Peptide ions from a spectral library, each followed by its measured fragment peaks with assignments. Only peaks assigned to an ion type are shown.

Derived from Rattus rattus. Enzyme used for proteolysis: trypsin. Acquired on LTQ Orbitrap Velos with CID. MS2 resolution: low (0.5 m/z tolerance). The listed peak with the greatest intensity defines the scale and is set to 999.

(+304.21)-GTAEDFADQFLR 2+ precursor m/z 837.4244
[362.4,128] = b1
[445.4,76] = b2-H2O
[463.3,96] = b2
[534.3,88] = b3
[545.4,155] = y4-H2O
[563.4,999] = y4
[564.4,225] = y4 M+1
[663.4,215] = b4
[678.4,94] = y5
[749.5,101] = y6
[760.5,85] = b5-H2O
[778.5,760] = b5
[779.5,150] = b5 M+1
[896.6,892] = y7
[897.6,346] = y7 M+1
[925.5,117] = b6
[996.6,106] = b7
[1011.6,218] = y8
[1012.6,98] = y8 M+1
[1093.6,91] = b8-H2O
[1111.6,605] = b8
[1112.5,234] = b8 M+1
[1140.6,135] = y9
[1211.6,228] = y10
[1212.6,101] = y10 M+1
[1239.6,68] = b9
[1312.6,142] = y11
[1313.7,88] = y11 M+1
[1369.6,940] = b10-NH3
[1370.6,554] = b10-NH3 M+1
Est. probability: 0.99